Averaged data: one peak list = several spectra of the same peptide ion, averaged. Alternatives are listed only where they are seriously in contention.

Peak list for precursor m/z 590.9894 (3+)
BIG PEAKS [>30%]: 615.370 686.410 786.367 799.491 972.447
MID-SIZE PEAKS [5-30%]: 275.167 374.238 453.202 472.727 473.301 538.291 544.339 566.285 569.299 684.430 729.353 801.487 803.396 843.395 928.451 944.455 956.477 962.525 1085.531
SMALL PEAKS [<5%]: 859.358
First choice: LSHDLYGWLAAAVVQK
Posterior probability: 0.99
Mods: none
Formula: C83H127N21O22
Explained intensity: 80%
Cleavages seen: 11 of 15
Fragment assignments: y2 = 275.167, y3 = 374.238, b4 = 453.202, y4 = 473.301, a5 = 538.291, y5 = 544.339, b5 = 566.285, y6 = 615.370, y7 = 686.410, b6 = 729.353, b7 = 786.367, y8 = 799.491, a8 = 944.455, b8 = 972.447, b9 = 1085.531

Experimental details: The origin of the sample is Zea mays. Fragmentation used: CID.